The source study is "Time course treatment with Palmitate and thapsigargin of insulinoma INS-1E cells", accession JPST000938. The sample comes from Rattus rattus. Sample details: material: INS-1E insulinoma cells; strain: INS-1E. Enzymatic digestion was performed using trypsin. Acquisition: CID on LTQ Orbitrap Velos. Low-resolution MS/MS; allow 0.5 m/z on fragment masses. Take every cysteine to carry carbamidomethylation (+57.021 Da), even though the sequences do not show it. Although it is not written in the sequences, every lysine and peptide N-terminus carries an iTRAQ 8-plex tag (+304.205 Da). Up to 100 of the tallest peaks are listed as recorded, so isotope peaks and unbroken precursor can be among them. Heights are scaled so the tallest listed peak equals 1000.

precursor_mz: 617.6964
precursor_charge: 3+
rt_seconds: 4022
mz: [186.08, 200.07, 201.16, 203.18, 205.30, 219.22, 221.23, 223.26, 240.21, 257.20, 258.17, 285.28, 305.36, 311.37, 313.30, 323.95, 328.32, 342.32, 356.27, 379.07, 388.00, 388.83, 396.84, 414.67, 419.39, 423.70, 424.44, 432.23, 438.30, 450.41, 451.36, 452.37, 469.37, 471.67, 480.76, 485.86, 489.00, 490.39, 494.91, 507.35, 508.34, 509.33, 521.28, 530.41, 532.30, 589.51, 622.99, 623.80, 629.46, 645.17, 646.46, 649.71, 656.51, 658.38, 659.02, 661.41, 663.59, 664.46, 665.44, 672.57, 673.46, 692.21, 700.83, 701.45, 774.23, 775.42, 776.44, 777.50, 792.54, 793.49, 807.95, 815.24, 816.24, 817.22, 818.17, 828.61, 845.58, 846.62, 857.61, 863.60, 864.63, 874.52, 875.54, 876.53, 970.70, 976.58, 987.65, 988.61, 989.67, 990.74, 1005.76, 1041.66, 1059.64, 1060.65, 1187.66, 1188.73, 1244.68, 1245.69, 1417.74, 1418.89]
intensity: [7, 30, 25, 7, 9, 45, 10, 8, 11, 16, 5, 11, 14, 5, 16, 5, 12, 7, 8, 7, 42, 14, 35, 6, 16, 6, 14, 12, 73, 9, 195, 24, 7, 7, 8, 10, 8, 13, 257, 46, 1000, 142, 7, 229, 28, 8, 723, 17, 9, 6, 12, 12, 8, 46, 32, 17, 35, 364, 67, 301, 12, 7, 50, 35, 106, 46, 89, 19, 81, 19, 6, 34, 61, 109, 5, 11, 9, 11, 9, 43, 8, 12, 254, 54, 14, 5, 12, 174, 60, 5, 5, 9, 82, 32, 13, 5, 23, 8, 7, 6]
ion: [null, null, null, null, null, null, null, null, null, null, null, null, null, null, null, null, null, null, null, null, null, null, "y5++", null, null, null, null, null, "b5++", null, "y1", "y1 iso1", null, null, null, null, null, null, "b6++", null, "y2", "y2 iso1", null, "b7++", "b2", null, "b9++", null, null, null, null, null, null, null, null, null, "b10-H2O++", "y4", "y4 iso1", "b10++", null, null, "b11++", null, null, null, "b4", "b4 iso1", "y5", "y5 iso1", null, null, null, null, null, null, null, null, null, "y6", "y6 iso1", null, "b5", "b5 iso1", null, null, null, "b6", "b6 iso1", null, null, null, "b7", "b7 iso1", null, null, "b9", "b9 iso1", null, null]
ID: NIEDVIAQGVGK
Reliability: 99%
Chemical formula: C67[13C]14H139N21[15N]2O25; Calculated mass: 1850.0723 Da; Precursor error: -2.7 ppm; Backbone bonds with an ion: 9 of 11; Neutral mass: 1850.067 Da; Residues the ladder does not order: N1-I2, E3-D4